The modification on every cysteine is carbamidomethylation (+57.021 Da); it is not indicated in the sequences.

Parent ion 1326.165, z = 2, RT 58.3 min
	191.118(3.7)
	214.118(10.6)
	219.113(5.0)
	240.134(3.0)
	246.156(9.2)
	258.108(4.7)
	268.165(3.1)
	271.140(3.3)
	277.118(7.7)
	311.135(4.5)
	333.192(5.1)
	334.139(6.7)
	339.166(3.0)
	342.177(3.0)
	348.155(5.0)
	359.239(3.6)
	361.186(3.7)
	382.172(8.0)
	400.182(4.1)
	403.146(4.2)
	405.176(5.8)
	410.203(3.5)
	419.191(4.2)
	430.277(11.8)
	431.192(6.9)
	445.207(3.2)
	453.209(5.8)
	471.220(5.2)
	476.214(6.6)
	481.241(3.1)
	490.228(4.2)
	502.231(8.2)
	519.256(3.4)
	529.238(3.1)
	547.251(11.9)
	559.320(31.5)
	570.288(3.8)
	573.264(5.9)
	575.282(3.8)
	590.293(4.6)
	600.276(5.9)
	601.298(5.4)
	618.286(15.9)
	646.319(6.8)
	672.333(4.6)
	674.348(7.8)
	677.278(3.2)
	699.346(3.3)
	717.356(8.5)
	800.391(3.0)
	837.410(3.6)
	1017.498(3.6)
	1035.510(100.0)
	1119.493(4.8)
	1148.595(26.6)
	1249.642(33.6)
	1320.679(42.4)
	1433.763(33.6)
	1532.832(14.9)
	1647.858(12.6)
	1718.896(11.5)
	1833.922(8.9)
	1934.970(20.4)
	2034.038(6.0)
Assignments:
y(2)+ +AR	246.156
y(3)+ +I	359.239
y(4)+ +A	430.277
y(5)+ +E	559.320
y(6)+ +D	674.348
y(7)+ +Y	837.410
y(9)+ +PT	1035.510
y(10)+ +L	1148.595
y(11)+ +T	1249.642
y(12)+ +A	1320.679
y(13)+ +L	1433.763
y(14)+ +V	1532.832
y(15)+ +D	1647.858
y(16)+ +A	1718.896
y(17)+ +D	1833.922
y(18)+ +T	1934.970
y(19)+ +V	2034.038
b(3)+ +AAA	214.118
b(4)+ +F	361.186
b(5)+ +E	490.228
b(6)+ +G	547.251
b(7)+ +A	618.286
b(8)+ +V	717.356
b(12)+	1119.493
y(9)-H2O+	1017.498
b(6)-H2O+	529.238
b(7)-H2O+	600.276
b(8)-H2O+	699.346
b(9)-H2O+	800.391
a(4)+	333.192
a(6)+	519.256
a(7)+	590.293
int. AF-CO	191.118
int. AF	219.113
int. EGA	258.108
int. FE	277.118
int. FEG	334.139
int. AFE	348.155
int. TDAD	403.146
int. AFEG	405.176
int. AAFE	419.191
int. PTYDEA	677.278
Peptide: AAAFEGAVTDADVLATLPTYDEAIAR
How sure: 99%
Other contenders: none
PTMs: none
Bond coverage: 21 of 25
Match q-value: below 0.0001
Measured neutral mass: 2650.315 Da
Order not shown by the fragments: P18-T19, A25-R26

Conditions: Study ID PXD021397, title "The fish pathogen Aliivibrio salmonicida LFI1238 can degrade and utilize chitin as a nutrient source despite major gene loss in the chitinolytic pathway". Species sampled: Aliivibrio salmonicida LFI1238. Experimental condition: strain: LFI1238; medium: minimal medium with 1% beta-chitin as sole carbon source; time: mid-exponential phase. Protease for the digest: trypsin. Measured on Q Exactive (HCD).